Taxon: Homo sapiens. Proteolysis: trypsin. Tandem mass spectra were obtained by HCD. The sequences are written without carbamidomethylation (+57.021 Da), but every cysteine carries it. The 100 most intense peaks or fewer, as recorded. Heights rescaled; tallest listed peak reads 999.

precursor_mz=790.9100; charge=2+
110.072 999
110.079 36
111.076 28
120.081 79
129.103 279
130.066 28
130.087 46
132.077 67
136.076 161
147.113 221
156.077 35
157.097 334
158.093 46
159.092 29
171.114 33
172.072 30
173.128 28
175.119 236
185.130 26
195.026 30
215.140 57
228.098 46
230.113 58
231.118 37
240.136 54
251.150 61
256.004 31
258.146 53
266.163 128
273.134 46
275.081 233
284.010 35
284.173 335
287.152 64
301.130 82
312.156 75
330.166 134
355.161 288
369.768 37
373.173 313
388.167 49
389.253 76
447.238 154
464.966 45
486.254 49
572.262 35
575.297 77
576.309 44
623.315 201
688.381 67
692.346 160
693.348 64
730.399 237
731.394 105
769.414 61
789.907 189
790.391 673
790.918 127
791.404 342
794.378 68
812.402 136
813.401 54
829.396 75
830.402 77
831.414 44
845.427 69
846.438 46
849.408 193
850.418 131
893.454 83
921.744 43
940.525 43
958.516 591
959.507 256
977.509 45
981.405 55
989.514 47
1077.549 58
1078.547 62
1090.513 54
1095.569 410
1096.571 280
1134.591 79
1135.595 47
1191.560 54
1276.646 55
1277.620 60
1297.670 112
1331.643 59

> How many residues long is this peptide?
13 amino acid residues.

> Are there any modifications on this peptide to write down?
Yes, namely carbamylation on the N-terminus.

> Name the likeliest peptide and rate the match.
[Carbamyl]-LTDIHGNVLQYHK (probable, 90%)

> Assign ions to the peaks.
Imm-H at 110.072, y_8 at 958.516, y_9 at 1095.569, y_2 at 284.173, b_1 at 157.097, b_3 at 373.173, b_3-H2O at 355.161, y_9 13C at 1096.571, a_1 at 129.103, y_1 at 147.113, b_5 at 623.315, Imm-Y at 136.076, y_3 at 447.238, int(TDI) at 330.166, y_2-H2O at 266.163, parent²⁺ at 790.918, b_11 at 1297.670, b_8 at 893.454, int(YH) at 301.130, b_10 at 1134.591, y_4 at 575.297, int(TDI-H2O) at 312.156, b_7 at 794.378, y_5 at 688.381, y_9-NH3 at 1078.547, int(IH) at 251.150, b_2-H2O at 240.136, b_2 at 258.146, b_4 at 486.254, b_9-NH3 at 989.514, b_10 13C at 1135.595, int(YH-CO) at 273.134, y_1-NH3 at 130.087, int(GN) at 172.072, Imm-H 13C at 111.076

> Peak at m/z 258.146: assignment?
For m/z 258.146, the assignment is b_2: the first 2 residues (LT), charge 1+.

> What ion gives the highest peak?
The peak at m/z 110.072 comes from Imm-H, that is, the immonium ion of histidine.